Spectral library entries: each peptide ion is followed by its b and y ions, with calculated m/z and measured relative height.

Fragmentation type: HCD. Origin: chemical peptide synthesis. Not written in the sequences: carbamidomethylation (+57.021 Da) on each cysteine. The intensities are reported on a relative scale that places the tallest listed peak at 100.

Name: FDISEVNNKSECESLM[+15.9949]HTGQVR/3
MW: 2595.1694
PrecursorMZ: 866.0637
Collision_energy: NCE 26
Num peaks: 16
175.119 27 y1
263.103 47 b2
349.191 18 y6++
459.267 17 y4
560.315 28 y5
592.261 15 b5
667.303 15 y11++
697.374 44 y6
775.340 15 y13++
839.388 35 y14++
844.409 35 y7
953.431 49 y16++
1002.965 56 y17++
1067.486 35 y18++
1111.002 100 y19++
1167.544 25 y20++

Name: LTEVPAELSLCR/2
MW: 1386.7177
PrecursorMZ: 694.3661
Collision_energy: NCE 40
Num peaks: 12
175.119 65 y1
215.139 48 b2
335.150 5 y2
448.234 6 y3
473.245 6 y8++
535.266 15 y4
648.350 21 y5
777.392 11 y6
848.429 18 y7
945.482 100 y8
1044.551 6 y9
1173.593 10 y10

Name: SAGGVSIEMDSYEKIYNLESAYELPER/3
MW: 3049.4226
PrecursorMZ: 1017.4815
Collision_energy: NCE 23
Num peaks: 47
159.076 11 b2
175.119 8 y1
216.098 5 b3
273.119 38 b4
372.188 68 b5
401.214 88 y3
459.220 19 b6
514.298 39 y4
572.304 17 b7
603.804 3 y10++
643.341 28 y5
701.346 13 b8
727.827 4 b14++
742.357 10 y12++
784.369 18 b15++
806.404 61 y6
832.387 8 b9
865.901 10 b16++
877.441 28 y7
922.922 15 b17++
927.468 8 y15++
947.414 7 b10
964.473 72 y8
979.464 21 b18++
1008.999 15 y16++
1034.446 5 b11
1043.985 22 b19++
1052.515 13 y17++
1087.502 5 b20++
1093.516 48 y9
1110.029 19 y18++
1123.020 9 b21++
1175.549 31 y19++
1197.509 5 b12
1204.552 4 b22++
1206.600 16 y10
1240.070 64 y20++
1269.073 8 b23++
1296.612 24 y21++
1320.643 22 y11
1325.615 8 b24++
1326.552 14 b13
1340.128 100 y22++
1389.663 8 y23++
1483.706 16 y12
1567.731 6 b15
1596.790 4 y13

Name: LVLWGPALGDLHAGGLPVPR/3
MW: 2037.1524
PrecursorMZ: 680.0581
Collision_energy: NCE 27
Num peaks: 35
175.119 1 y1
186.124 1 y3++
213.160 53 b2
234.650 1 y4++
272.172 14 y2
326.244 22 b3
371.240 1 y3
452.262 2 y9++
468.293 7 y4
508.804 5 y10++
512.323 7 b4
566.317 4 y11++
569.345 6 b5
581.377 1 y5
594.828 8 y12++
636.859 1 b12++
651.370 7 y13++
686.888 3 y14++
695.420 7 y7
735.415 48 y15++
737.434 1 b7
763.926 100 y16++
766.457 7 y8
850.519 1 b8
856.965 45 y17++
903.516 4 y9
913.507 22 y18++
963.041 1 y19++
1016.600 3 y10
1131.627 1 y11
1188.648 5 y12
1301.732 1 y13
1372.770 1 y14
1469.822 1 y15
1526.844 1 y16

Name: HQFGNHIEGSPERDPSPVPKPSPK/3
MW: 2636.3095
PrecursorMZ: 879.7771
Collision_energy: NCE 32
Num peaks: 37
147.113 6 y1
244.166 100 y2
266.125 98 b2
331.198 13 y3
361.162 3 b6++
413.193 15 b3
428.250 83 y4
517.306 3 y10++
556.345 4 y5
584.258 12 b5
652.870 7 y12++
653.398 58 y6
721.316 16 b6
745.350 7 b13++
765.917 8 y14++
802.864 69 b14++
834.401 27 b7
837.944 18 y16++
849.519 7 y8
894.906 8 b16++
902.465 24 y17++
943.432 5 b17++
959.007 8 y18++
963.443 15 b8
992.967 63 b18++
1027.537 11 y19++
1033.604 72 y10
1084.558 4 y20++
1105.541 38 b20++
1107.497 4 b10
1113.069 24 y21++
1186.603 88 y22++
1197.583 7 b22++
1250.633 13 y23++
1333.592 5 b12
1604.720 6 b14
1674.881 5 y16

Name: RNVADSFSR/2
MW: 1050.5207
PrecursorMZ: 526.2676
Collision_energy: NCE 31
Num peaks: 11
175.119 43 y1
262.151 16 y2
391.196 8 y7++
496.251 100 y4
556.284 83 b5
643.316 17 b6
682.315 19 y6
781.384 12 y7
790.384 24 b7
877.416 17 b8
895.427 27 y8

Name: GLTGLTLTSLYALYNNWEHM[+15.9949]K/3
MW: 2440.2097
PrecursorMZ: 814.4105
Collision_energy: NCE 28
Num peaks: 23
147.113 4 y1
171.113 32 b2
272.160 30 b3
294.148 8 y2
329.182 16 b4
431.207 10 y3
442.266 15 b5
543.314 8 b6
625.785 6 y9++
661.303 7 y10++
742.835 8 y11++
842.893 21 y13++
893.417 51 y14++
949.959 45 y15++
974.415 13 y7
1000.483 100 y16++
1057.025 18 y17++
1085.536 33 y18++
1136.059 34 y19++
1137.478 26 y8
1250.562 13 y9
1321.599 10 y10
1484.663 12 y11